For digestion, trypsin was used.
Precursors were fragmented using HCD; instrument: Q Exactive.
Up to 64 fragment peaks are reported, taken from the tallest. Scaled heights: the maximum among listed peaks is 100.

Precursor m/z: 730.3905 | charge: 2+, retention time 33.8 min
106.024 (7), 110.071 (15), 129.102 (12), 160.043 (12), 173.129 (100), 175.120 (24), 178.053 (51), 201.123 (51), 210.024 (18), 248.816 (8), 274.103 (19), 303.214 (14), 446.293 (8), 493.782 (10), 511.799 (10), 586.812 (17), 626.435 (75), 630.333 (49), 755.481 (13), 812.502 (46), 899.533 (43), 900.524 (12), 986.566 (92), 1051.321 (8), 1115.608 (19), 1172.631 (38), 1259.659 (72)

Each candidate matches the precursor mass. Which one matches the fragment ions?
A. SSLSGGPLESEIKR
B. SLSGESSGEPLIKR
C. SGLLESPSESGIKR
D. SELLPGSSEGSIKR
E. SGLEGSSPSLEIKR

(B)

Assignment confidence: 99%
Peak identities:
a2	173.13
y1	175.12
b2	201.12
int(SGE)	274.10
y2	303.21
y9 2+	493.78
y11 2+	586.81
y5	626.44
y12 2+	630.33
y6	755.48
y7	812.50
y8	899.53
y9	986.57
y10	1115.61
y11	1172.63
y12	1259.66